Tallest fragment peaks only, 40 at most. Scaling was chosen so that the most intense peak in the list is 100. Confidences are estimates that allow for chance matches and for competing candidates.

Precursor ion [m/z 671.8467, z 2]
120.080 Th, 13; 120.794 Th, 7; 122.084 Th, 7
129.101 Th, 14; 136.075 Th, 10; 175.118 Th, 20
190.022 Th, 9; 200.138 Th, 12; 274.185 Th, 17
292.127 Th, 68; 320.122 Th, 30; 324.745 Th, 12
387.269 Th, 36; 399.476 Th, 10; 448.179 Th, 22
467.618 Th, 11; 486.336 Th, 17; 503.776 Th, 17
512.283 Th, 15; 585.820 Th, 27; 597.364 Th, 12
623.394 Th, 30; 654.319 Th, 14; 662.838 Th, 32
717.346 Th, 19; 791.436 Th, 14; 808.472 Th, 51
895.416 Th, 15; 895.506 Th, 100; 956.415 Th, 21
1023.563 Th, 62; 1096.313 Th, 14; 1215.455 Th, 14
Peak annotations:
m/z 120.080: immonium F
m/z 175.118: y1
m/z 274.185: y2
m/z 292.127: a2
m/z 320.122: b2
m/z 387.269: y3
m/z 448.179: b3
m/z 486.336: y4
m/z 503.776: y9-NH3(2+)
m/z 512.283: y9(2+)
m/z 585.820: y10(2+)
m/z 623.394: y5
m/z 662.838: precursor-H2O(2+)
m/z 808.472: y7
m/z 895.506: y8
m/z 956.415: b8
m/z 1023.563: y9
Putative IDs:
* (cam)-DFQSGQHVIVR, probability 0.80
* D(cam)FQSGQHVIVR, probability 0.05
These differ only in where the modification sits.
Protein: Vesicle-fusing ATPase (NSF, P46459); Protein's organism: Homo sapiens; Observed mass: 1341.679 Da

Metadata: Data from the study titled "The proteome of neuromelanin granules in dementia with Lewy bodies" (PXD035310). Sample organism: Homo sapiens. Exploratory study of the proteome of neuromelanin granules and the surrounding substantia nigra tissue, isolated by laser microdissection from post-mortem brains of dementia with Lewy bodies cases and healthy controls. Global label-free data-dependent proteomics was validated by targeted parallel reaction monitoring. Protease used: trypsin. Instrument: Orbitrap Fusion Lumos; fragmentation: HCD.